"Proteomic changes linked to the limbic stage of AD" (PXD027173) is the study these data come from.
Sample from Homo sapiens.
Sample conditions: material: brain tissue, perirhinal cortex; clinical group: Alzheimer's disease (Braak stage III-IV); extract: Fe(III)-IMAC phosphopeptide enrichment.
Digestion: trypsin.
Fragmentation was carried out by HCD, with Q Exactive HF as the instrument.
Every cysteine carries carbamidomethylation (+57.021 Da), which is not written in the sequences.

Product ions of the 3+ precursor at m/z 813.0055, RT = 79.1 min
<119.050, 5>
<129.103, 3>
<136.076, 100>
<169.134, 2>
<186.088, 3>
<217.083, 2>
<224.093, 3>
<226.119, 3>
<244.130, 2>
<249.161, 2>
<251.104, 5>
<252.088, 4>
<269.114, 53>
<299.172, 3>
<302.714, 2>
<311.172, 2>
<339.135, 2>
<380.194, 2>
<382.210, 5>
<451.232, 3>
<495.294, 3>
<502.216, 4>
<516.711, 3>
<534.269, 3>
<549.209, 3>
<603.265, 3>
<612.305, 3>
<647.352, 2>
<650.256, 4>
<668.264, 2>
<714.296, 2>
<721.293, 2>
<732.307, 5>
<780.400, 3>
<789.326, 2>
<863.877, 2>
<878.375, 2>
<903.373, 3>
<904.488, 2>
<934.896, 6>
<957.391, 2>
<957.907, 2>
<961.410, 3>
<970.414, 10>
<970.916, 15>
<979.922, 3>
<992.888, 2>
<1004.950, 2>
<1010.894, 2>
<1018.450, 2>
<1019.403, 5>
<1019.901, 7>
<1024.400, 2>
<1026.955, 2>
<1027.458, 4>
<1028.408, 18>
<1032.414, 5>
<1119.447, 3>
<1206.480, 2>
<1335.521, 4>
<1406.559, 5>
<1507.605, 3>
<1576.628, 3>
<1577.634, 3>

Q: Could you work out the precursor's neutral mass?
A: Mass (neutral) 2435.995 Da, computed as (m/z − 1.00728) × 3.

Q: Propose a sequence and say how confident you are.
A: DKEETEGNESSEATS(+79.97)PVNAIYS - very strong, 98%

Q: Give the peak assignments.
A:
- y2+ +YS, 269.114
- b2+ +DK, 244.130
- b4+ +EE, 502.216
- b5+ +T, 603.265
- b6+ +E, 732.307
- b7+ +G, 789.326
- b8+ +N, 903.373
- b9+ +E, 1032.414
- b9++, 516.711
- b10+ +S, 1119.447
- b11+ +S, 1206.480
- b12+ +E, 1335.521
- b12++, 668.264
- b13+ +A, 1406.559
- b14+ +T, 1507.605
- b18++, 992.888
- b19++ +A, 1028.408
- y2-H2O+, 251.104
- b2-H2O+, 226.119
- b6-H2O+, 714.296
- b15-H3PO4+, 1576.628
- b19-H2O++, 1019.403
- b19-NH3++, 1019.901
- internal NA, 186.088
- internal ES, 217.083
- internal NAI, 299.172
- internal PVN, 311.172
- internal PVNA, 382.210
- internal PVNAI, 495.294
- immonium Y, 136.076
- b15-H3PO4+ isotope, 1577.634

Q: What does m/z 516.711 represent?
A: You are looking at b9++ at m/z 516.711, which corresponds to the first 9 residues (DKEETEGNE), charge 2+.